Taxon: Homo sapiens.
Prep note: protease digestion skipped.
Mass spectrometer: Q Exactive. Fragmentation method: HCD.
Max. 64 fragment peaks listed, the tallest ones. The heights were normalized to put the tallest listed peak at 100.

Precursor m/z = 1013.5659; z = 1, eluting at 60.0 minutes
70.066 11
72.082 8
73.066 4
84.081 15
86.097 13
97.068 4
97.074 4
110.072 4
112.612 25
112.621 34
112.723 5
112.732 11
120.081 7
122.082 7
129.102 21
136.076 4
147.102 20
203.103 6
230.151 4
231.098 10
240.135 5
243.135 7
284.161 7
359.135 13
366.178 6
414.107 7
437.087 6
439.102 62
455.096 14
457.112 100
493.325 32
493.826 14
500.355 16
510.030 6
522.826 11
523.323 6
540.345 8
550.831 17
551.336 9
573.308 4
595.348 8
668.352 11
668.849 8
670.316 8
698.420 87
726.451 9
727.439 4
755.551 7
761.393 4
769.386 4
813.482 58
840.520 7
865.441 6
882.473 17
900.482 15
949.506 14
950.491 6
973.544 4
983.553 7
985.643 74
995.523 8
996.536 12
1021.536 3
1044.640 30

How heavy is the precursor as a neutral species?
Evaluating 1 × (m/z − 1.00728) gives 1012.559 Da.

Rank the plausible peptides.
AESPERVLL (0.99)

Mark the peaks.
y7 = 813.482, b8 = 882.473, y4 = 500.355, immonium L/I = 86.097, parent-NH3 = 996.536, immonium P = 70.066, y6 = 726.451, b6 = 670.316, immonium V = 72.082, b8-NH3 = 865.441, b7 = 769.386

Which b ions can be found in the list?
b6, b7 and b8.

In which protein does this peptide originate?
Protein THEMIS2 (THEMIS2, Q5TEJ8), residues 414 to 422.

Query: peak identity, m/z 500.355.
It is y4 at m/z 500.355: the last 4 residues (RVLL), charge 1+.

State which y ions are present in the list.
y4, y6 and y7.